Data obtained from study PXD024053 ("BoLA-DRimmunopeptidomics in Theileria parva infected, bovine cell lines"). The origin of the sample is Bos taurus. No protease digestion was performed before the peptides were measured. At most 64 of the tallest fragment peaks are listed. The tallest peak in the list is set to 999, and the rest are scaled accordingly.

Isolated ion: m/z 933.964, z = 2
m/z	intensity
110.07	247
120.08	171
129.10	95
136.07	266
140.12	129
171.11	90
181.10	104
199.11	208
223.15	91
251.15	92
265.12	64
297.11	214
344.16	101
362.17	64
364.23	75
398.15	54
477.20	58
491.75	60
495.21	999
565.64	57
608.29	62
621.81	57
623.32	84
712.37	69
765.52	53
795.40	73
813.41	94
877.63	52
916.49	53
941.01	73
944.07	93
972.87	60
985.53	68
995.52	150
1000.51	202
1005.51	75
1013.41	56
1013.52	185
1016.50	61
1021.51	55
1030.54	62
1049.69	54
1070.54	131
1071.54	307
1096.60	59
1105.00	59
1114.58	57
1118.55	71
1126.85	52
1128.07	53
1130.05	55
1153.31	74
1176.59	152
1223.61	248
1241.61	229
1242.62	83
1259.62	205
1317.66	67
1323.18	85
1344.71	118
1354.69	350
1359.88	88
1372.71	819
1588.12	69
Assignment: YPVPPPYSVATSLPTYD (confidence 90%)
Modifications: none | Calculated mass: 1865.9087 Da | Share of listed intensity explained: 53% | Bond coverage: 6 of 16 | Taxon: Bos taurus | Measured neutral mass: 1865.913 Da
Fragment annotation: 495.21 [y4], 1372.71 [b13], 1354.69 [b13-H2O], 1071.54 [b10], 136.07 [imm. Y], 1241.61 [b12-H2O], 297.11 [y2], 199.11 [internal PT], 1259.62 [b12], 1000.51 [b9], 1344.71 [a13], 181.10 [internal PT-H2O], 344.16 [internal PTY-H2O], 171.11 [internal VA], 362.17 [internal PTY], 265.12 [internal TY], 608.29 [y5], 477.20 [y4-H2O], 398.15 [y3]